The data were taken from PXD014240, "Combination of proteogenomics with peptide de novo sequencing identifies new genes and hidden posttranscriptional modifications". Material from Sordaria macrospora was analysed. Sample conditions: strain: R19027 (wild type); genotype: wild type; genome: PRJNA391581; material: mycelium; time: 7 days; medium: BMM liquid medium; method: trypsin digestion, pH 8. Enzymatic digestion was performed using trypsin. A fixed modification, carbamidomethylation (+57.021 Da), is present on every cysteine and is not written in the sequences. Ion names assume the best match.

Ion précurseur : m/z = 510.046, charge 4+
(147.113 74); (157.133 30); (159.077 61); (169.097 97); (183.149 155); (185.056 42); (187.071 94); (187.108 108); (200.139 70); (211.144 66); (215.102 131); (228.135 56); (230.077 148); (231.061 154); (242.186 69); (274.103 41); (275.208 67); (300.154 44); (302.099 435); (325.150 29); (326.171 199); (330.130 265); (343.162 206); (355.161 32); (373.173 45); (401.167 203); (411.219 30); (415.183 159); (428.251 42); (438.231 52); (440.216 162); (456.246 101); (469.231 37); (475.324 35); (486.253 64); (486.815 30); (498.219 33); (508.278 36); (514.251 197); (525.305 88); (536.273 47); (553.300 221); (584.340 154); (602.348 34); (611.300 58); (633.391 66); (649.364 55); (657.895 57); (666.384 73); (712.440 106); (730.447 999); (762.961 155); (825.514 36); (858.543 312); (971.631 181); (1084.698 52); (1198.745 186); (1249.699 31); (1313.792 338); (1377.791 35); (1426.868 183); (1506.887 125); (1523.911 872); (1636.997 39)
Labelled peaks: [(730.447, "y7"), (1523.911, "y14"), (302.099, "int. DDA"), (1313.792, "y12"), (858.543, "y8"), (330.130, "b3"), (553.300, "int. PLDNI"), (343.162, "int. LDN"), (401.167, "b4"), (326.171, "int. PLD"), (514.251, "b5"), (1198.745, "y11"), (1426.868, "y13"), (971.631, "y9"), (440.216, "int. PLDN"), (415.183, "int. DDAL"), (183.149, "int. LP-28"), (231.061, "int. DD"), (584.340, "int. PSASLK"), (230.077, "int. DN"), (215.102, "b2"), (1506.887, "y14-17"), (187.108, "a2"), (712.440, "y7-18"), (456.246, "int. LDNI"), (187.071, "int. DA"), (147.113, "y1"), (666.384, "int. PLDNII"), (200.139, "int. NI-28"), (242.186, "int. IK"), (275.208, "y2"), (633.391, "y6"), (211.144, "int. LP"), (486.253, "a5"), (159.077, "int. SA"), (611.300, "b6"), (228.135, "int. NI"), (1084.698, "y10"), (373.173, "a4"), (300.154, "int. DAL"), (1636.997, "y15"), (475.324, "y4")]
Putative peptide: VDDALPLDNIIKPSASLKK, probability 0.99
Theoretical neutral mass: 2036.1518 Da; Intensity explained: 87%; Bond coverage: 15 of 18; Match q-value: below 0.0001; Protein: Pyrimidine 5'-nucleotidase (SMACR_01726, A0A8S9A1U0); Location: 92-110; Stretches of unproven order: V1-D2, S14-A15, S16-L17